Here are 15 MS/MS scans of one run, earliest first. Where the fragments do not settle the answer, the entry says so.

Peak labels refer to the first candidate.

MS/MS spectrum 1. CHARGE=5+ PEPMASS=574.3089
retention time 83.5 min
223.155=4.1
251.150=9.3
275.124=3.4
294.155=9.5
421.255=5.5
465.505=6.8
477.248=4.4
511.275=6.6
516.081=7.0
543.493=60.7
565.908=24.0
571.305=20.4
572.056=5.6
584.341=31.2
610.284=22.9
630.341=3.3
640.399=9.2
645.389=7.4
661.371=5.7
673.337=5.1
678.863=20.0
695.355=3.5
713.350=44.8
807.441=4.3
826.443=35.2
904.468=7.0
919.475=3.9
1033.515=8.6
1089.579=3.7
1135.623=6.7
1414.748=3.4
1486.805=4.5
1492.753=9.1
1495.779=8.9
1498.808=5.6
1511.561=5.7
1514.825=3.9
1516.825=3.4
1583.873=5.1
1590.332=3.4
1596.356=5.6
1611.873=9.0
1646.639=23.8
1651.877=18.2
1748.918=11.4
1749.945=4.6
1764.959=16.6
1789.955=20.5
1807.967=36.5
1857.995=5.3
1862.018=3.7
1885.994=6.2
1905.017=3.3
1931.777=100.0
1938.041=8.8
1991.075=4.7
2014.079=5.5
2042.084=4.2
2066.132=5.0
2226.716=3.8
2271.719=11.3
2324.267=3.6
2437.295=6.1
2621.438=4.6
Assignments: b2 294.155, y3 421.255, internal PHLE 477.248, b5 673.337, y5-H2O 695.355, y5 713.350, y6 826.443, y23³⁺ 904.468, y19-NH3²⁺ 1089.579, b16-H2O 1789.955, b16 1807.967, b17 1905.017, y17 1938.041, a18 2014.079, b18 2042.084, y20 2324.267, y21 2437.295
Interpretation: (carb)-IHHLETRPAQRPLAGSPHLEYFVR, outside chance, 35%; or none of these, favoured, 65%
Precursor neutral mass: 2866.508 Da

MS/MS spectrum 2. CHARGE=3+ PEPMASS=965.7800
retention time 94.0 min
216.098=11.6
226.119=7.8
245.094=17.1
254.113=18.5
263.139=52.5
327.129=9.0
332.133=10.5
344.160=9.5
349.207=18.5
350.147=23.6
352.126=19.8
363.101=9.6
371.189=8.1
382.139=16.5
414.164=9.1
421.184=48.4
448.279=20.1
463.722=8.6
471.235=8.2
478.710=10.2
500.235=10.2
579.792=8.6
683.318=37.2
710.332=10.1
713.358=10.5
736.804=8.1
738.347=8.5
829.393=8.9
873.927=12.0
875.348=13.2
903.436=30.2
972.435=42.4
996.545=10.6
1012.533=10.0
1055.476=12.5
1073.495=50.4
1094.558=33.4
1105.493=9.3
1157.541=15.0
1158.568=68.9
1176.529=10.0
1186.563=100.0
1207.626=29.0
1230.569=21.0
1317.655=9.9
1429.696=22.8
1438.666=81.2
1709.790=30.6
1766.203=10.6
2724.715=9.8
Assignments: y2 263.139, internal PDH 350.147, internal PGSGD 414.164, internal PDHA 421.184, y4 471.235, y6 683.318, b7 713.358, y18-NH3²⁺ 903.436, b10 972.435, b11-H2O 1055.476, b11 1073.495, a12 1158.568, b12 1186.563, y14 1438.666, y17 1709.790
Interpretation: VVGGREN(deam)GSDTLPSSPGSGDQTLPDHAPF, favoured, 80%; or none of these, outside chance, 20%
Precursor neutral mass: 2894.318 Da

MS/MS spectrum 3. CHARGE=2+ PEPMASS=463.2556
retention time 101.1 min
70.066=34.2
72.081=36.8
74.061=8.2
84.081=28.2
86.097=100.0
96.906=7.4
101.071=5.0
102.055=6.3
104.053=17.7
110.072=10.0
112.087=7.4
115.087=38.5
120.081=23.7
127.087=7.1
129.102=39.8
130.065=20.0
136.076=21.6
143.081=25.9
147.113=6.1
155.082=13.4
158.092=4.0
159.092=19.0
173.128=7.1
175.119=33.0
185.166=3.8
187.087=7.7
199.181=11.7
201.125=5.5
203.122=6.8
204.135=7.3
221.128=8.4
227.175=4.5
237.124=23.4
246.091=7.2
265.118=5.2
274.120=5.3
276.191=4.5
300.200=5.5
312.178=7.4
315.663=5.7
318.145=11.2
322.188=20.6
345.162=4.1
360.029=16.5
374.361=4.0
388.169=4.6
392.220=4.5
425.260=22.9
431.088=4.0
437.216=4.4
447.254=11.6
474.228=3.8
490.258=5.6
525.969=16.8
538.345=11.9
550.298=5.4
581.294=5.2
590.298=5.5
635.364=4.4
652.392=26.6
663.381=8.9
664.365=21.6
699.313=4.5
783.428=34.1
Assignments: Imm-V 72.081, Imm-L/I 86.097, Imm-M 104.053, Imm-H 110.072, Imm-R-NH3 112.087, a1 115.087, b1 143.081, y1-NH3 158.092, y1 175.119, internal IL-CO 199.181, internal IL 227.175, internal MN 246.091, b2 274.120, y2 312.178, b3 388.169, y6²⁺ 392.220, y3 425.260, y4 538.345, y5-NH3 635.364, y5 652.392, y6 783.428
Interpretation: (carb)-VMNILHR, probable, 85%; or none of these, outside chance, 15%
Chemical formula: C39H68N14O10S
Monoisotopic mass: 924.4964 Da
Source protein: NADH-ubiquinone oxidoreductase 75 kDa subunit, mitochondrial (Ndufs1, Q66HF1)
Taxon: Rattus norvegicus
Precursor neutral mass: 924.497 Da

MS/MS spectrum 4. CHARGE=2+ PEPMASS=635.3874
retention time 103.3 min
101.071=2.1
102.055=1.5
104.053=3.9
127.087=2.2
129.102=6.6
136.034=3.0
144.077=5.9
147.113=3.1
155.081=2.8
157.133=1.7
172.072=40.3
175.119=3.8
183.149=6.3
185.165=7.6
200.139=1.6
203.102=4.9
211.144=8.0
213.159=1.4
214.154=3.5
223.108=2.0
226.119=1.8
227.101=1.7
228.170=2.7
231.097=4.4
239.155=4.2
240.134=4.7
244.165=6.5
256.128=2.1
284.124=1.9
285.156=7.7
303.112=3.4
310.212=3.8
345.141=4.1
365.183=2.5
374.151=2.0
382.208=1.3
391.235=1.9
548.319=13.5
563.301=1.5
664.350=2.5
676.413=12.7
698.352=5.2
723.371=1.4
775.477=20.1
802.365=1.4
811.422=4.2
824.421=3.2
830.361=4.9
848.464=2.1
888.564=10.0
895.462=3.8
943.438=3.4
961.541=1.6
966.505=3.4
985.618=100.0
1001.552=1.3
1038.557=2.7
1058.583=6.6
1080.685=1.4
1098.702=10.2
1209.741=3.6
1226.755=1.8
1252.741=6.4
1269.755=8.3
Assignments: Imm-Q 101.071, a1 144.077, b1 172.072, y1 175.119, internal LP-CO 183.149, internal LV-CO 185.165, internal LP 211.144, internal LV 213.159, internal VK 228.170, b2 285.156, internal PLV 310.212, b3-NH3 365.183, b3 382.208, y4 548.319, y5 676.413, y6 775.477, y7 888.564, y8 985.618, y9 1098.702
Interpretation: (carb)-QLPLVKPYLR, probable, 90%
Chemical formula: C60H100N16O14
Monoisotopic mass: 1268.7605 Da
Source protein: Clathrin heavy chain 1 (Cltc, P11442)
Taxon: Rattus norvegicus
Precursor neutral mass: 1268.760 Da

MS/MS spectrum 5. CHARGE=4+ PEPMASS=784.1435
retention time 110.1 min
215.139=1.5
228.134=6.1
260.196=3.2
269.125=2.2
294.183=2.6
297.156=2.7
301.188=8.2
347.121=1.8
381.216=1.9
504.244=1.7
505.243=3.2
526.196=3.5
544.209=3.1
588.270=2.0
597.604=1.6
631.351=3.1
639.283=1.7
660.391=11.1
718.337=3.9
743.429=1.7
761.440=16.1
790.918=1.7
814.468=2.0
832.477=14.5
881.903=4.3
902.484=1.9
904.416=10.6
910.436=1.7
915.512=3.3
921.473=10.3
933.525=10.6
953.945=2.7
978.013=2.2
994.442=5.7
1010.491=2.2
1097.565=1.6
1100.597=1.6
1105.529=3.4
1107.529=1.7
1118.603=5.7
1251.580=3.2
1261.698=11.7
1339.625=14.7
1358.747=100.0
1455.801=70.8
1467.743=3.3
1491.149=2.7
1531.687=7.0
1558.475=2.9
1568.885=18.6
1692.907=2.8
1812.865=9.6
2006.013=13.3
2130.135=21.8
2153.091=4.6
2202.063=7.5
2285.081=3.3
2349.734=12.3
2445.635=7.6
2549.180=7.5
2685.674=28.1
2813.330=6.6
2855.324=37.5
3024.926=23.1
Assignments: b5 505.243, y6 743.429, y16-NH3²⁺ 902.484, b25³⁺ 910.436, b20-H2O²⁺ 1107.529, y15 1692.907, y18 2006.013, y19 2153.091, b21-H2O 2285.081
Interpretation: AGTFQAFEQFGQQLLAHGHYASPEIKEK as its M+1 isotope, uncertain, 40%; or none of these, uncertain, 60%
Precursor neutral mass: 3132.545 Da (M+1 peak)

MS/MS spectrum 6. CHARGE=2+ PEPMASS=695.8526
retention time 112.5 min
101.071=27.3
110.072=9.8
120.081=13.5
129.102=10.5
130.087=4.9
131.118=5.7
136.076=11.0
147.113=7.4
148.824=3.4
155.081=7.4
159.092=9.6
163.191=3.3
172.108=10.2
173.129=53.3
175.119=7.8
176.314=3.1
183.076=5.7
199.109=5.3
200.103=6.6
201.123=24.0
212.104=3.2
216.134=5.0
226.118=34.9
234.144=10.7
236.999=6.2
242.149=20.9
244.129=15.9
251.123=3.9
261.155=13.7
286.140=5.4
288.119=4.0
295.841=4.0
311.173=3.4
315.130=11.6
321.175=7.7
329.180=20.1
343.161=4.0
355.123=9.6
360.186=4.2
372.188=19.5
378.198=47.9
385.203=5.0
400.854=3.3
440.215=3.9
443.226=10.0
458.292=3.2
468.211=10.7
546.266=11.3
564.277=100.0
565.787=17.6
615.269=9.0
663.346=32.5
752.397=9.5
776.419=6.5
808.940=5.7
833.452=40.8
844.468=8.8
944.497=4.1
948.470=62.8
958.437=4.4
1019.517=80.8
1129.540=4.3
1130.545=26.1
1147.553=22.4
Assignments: Imm-Q 101.071, y1-H2O 129.102, y1-NH3 130.087, y1 147.113, Imm-W 159.092, internal QA-CO 172.108, internal QA 200.103, a2 216.134, b2-H2O 226.118, y2 234.144, internal IQ 242.149, b2 244.129, internal DGL 286.140, internal QAD 315.130, y3 321.175, y4-H2O 360.186, b3 372.188, y4 378.198, b4 443.226, y5-H2O 546.266, y5 564.277, b6 615.269, y6 663.346, y7 776.419, y8 833.452, y9 948.470, y10 1019.517, y11-NH3 1130.545
Interpretation: (carb)-SIQADGLVWGSSK, probable, 90%
Chemical formula: C60H95N17O21
Monoisotopic mass: 1389.6888 Da
Precursor neutral mass: 1389.691 Da

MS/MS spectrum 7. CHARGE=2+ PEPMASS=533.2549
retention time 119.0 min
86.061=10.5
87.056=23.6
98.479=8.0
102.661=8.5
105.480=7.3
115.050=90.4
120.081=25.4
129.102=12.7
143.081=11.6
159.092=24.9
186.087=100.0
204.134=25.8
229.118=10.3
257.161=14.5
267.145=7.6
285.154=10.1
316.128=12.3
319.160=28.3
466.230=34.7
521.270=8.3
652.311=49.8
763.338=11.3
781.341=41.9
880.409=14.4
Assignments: a1 87.056, b1 115.050, Imm-F 120.081, y1-H2O 129.102, Imm-W 159.092, b2 186.087, y2 204.134, internal VE 229.118, a3 257.161, b3-H2O 267.145, b3 285.154, internal EW 316.128, y3 319.160, y4 466.230, y5 652.311, y6-H2O 763.338, y6 781.341, y7 880.409
Interpretation: (carb)-AAVEWFDGK, probable, 85%; or none of these, outside chance, 15%
Chemical formula: C49H68N12O15
Monoisotopic mass: 1064.4927 Da
Source protein: EWS RNA-binding protein 1 (Ewsr1, A0A140UHY3)
Taxon: Rattus norvegicus
Precursor neutral mass: 1064.495 Da

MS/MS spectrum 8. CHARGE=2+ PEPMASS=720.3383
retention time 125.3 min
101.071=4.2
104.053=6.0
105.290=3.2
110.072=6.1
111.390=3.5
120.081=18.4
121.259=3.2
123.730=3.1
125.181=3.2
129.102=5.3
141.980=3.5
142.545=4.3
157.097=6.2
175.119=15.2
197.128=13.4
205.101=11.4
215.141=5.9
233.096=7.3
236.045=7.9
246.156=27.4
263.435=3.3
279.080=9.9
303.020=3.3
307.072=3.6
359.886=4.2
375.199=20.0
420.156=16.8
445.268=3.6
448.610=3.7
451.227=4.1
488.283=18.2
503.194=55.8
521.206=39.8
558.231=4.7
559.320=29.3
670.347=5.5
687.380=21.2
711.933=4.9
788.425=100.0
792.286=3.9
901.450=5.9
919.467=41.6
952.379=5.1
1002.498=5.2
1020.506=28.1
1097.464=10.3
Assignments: Imm-Q 101.071, Imm-M 104.053, y1 175.119, internal LT-H2O 197.128, internal TM-CO 205.101, internal LT 215.141, internal TM 233.096, y2 246.156, a2 279.080, b2 307.072, y3 375.199, b3 420.156, y8-H2O²⁺ 451.227, y4 488.283, b4-H2O 503.194, b4 521.206, y5 559.320, y6-NH3 670.347, y6 687.380, y7 788.425, y8-H2O 901.450, y8 919.467, y9-H2O 1002.498, y9 1020.506
Interpretation: C(pyrocam)YLTMTQALEAR, favoured, 75%; or none of these, outside chance, 25%
Precursor neutral mass: 1438.662 Da

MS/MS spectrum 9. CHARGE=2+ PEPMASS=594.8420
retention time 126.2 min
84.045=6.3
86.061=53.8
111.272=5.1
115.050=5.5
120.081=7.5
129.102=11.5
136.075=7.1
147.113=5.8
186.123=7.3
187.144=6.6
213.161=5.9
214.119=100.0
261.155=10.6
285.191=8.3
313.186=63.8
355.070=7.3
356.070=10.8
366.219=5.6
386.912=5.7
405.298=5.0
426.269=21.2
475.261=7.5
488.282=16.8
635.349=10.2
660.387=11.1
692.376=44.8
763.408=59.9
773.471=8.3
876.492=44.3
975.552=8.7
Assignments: b1 115.050, Imm-F 120.081, y1-H2O 129.102, y1 147.113, a2 186.123, internal VL 213.161, b2 214.119, y2 261.155, a3 285.191, b3 313.186, b4 426.269, y5 488.282, y6 635.349, y7 692.376, y8 763.408, y9 876.492, y10 975.552
Interpretation: (carb)-AVVLAGFGGLNK, probable, 90%
Chemical formula: C54H89N15O15
Monoisotopic mass: 1187.6663 Da
Source protein: Vesicle amine transport 1-like (Vat1l, M0R3N4)
Taxon: Rattus norvegicus
Precursor neutral mass: 1187.669 Da

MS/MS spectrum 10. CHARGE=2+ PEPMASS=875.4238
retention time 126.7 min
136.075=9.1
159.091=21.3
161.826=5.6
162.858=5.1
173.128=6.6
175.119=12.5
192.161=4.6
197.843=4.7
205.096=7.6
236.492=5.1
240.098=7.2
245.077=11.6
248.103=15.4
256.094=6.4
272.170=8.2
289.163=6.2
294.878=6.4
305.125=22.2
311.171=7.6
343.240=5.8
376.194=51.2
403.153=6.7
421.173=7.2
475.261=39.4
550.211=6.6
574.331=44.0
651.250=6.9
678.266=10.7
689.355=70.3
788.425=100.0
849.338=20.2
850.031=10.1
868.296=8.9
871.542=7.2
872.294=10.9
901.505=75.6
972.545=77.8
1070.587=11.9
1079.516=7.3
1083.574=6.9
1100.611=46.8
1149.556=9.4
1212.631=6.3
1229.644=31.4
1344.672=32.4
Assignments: y1 175.119, internal FG 205.096, internal DE 245.077, b2 248.103, y2 289.163, b3 305.125, y3 376.194, internal FGTD 421.173, y4 475.261, y5 574.331, y6 689.355, y7 788.425, b8 849.338, y8 901.505, y9 972.545, y10-NH3 1083.574, y10 1100.611, y11-NH3 1212.631, y11 1229.644, y12 1344.672
Interpretation: (carb)-GFGTDEQAIVDVVSNR, probable, 85%; or none of these, outside chance, 15%
Chemical formula: C73H116N22O28
Monoisotopic mass: 1748.8329 Da
Source protein: Annexin (Anxa7, F7F6D1)
Taxon: Rattus norvegicus
Precursor neutral mass: 1748.833 Da

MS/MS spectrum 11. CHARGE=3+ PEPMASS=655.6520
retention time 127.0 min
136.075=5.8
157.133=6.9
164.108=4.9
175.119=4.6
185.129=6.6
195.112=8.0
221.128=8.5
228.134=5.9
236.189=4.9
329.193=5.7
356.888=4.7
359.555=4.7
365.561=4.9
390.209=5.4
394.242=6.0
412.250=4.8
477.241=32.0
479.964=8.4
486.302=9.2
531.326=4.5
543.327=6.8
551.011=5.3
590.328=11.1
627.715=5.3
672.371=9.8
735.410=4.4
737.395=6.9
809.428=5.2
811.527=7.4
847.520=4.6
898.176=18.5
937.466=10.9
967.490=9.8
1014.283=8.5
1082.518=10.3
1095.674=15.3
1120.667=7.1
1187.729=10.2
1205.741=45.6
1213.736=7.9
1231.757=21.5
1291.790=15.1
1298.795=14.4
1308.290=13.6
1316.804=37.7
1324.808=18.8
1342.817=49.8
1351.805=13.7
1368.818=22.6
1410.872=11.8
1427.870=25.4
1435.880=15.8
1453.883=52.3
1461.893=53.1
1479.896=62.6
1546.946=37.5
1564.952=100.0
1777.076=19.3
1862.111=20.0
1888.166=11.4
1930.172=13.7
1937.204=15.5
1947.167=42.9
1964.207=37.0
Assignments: Imm-Y 136.075, y1 175.119, y4 390.209, y5 477.241, y6 590.328, y7 737.395, y9 937.466
Interpretation: FAGGDYTTTLEAFISASGR as its M+1 isotope, probable, 85%; or none of these, outside chance, 15%
Chemical formula: C87H130N22O30
Monoisotopic mass: 1962.9323 Da
Source protein: Bifunctional glutamate/proline--tRNA ligase (Eprs1, A0A8I6GJ92)
Taxon: Rattus norvegicus
Precursor neutral mass: 1963.934 Da (M+1 peak)

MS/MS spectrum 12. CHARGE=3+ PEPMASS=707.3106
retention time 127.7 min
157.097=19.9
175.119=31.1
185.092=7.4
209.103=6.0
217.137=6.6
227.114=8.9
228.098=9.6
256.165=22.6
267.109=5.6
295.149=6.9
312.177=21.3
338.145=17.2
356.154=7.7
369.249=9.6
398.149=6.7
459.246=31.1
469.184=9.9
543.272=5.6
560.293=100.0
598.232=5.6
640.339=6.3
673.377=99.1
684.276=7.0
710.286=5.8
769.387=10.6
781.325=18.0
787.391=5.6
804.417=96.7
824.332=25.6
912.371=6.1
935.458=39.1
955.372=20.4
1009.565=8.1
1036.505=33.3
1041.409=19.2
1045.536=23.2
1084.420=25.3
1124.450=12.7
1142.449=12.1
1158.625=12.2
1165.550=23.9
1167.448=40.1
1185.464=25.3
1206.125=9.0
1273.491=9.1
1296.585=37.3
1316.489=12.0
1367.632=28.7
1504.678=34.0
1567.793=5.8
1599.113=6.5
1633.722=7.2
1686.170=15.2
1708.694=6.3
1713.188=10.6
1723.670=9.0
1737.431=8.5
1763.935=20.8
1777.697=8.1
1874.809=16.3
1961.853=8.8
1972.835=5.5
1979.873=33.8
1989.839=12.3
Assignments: y1 175.119, internal HA 209.103, b2 228.098, internal EH 267.109, y2-NH3 295.149, y2 312.177, b3-H2O 338.145, b3 356.154, internal MEH 398.149, y3 459.246, b4-H2O 469.184, y4-NH3 543.272, y4 560.293, b5-H2O 598.232, y5 673.377, y6-NH3 787.391, y6 804.417, b7 824.332, y7 935.458, b8 955.372, y8 1036.505, b9 1084.420, y9 1165.550, b10-H2O 1167.448, b10 1185.464, y10 1296.585, b11 1316.489, y11 1367.632, y12 1504.678, y13 1633.722, y15-H2O 1874.809, y16-H2O 1961.853, y16 1979.873
Interpretation: (carb)-PSQMEHAMETMMLTFHR, favoured, 70%; or none of these, outside chance, 30%
Precursor neutral mass: 2118.910 Da

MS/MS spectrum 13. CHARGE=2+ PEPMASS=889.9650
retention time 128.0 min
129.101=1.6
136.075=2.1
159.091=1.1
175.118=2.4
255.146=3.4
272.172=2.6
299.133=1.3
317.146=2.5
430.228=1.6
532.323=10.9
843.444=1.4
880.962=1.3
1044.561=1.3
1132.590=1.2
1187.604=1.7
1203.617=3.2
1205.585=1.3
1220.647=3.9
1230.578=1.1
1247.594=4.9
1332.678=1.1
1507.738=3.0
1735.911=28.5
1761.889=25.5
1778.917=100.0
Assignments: y1 175.118, y2-NH3 255.146, y2 272.172, b3-H2O 299.133, b3 317.146, b4 430.228, y4 532.323, y7-NH3 843.444, precursor-H2O²⁺ 880.962, y10-NH3 1203.617, y10 1220.647, b11-NH3 1230.578, b11 1247.594, y11-NH3 1332.678, b13 1507.738, precursor 1778.917
Interpretation: (carb)-SSVLENFVGRDFLPR, probable, 85%; or none of these, outside chance, 15%
Chemical formula: C79H123N23O24
Monoisotopic mass: 1777.9111 Da
Precursor neutral mass: 1777.915 Da

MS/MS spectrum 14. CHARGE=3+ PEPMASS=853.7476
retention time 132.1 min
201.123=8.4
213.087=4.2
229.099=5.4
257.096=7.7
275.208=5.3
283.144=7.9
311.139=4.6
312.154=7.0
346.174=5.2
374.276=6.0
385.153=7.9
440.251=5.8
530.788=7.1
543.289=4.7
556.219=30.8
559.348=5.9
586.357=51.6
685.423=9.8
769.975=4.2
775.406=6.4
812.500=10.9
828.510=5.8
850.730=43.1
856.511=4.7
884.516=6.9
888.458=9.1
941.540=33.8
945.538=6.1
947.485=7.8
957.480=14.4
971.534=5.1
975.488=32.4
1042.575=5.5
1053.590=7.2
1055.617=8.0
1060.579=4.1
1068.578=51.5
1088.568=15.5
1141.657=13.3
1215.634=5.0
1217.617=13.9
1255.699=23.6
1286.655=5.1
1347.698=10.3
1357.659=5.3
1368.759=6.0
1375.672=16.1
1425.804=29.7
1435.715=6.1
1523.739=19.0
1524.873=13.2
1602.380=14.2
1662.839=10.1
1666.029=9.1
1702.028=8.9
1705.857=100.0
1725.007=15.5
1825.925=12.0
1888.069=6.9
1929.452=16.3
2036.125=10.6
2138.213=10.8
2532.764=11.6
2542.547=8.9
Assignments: a2 229.099, b2 257.096, b3 385.153, b5 556.219, y7 775.406, y9 971.534, y10 1068.578, y11 1215.634
Interpretation: C(pyrocam)LQNGVLFQDDAFPPVSHSLGFK, uncertain, 40%; or none of these, uncertain, 60%
Precursor neutral mass: 2558.221 Da

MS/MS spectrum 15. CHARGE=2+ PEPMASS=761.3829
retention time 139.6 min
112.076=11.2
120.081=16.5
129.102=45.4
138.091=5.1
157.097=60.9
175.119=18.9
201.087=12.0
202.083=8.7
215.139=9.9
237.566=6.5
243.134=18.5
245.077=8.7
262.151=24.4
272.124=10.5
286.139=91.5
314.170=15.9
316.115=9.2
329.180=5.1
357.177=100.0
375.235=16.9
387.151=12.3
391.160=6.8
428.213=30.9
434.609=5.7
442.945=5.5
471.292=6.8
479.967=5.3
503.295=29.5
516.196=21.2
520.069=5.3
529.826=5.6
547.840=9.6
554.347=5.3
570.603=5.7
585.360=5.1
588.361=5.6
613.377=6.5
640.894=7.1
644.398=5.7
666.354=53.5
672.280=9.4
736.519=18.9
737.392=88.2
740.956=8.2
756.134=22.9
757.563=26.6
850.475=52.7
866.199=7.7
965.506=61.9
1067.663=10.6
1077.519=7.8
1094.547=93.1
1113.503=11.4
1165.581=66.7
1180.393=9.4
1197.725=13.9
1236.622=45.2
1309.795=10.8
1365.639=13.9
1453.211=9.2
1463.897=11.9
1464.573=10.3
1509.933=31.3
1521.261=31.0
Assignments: a1 129.102, b1 157.097, y1 175.119, internal EA 201.087, internal ED 245.077, y2 262.151, internal EAA 272.124, b2 286.139, internal AED 316.115, a3 329.180, b3 357.177, y3 375.235, internal AAED 387.151, b4 428.213, y4 503.295, y5 666.354, b6 672.280, y6 737.392, y7 850.475, y8 965.506, y9-NH3 1077.519, y9 1094.547, y10 1165.581, y11 1236.622
Interpretation: (carb)-LEAAEDIAYQLSR, probable, 90%
Chemical formula: C65H104N18O24
Monoisotopic mass: 1520.7471 Da
Precursor neutral mass: 1520.751 Da

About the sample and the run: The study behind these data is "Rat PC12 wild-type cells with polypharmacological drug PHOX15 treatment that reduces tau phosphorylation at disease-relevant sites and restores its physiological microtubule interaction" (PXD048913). The sample comes from Rattus norvegicus. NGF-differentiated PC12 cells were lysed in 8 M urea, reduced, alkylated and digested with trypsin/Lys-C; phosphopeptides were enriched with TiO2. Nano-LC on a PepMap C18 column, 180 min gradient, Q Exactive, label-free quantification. Proteins were cut into peptides with trypsin. Acquisition was done on Q Exactive.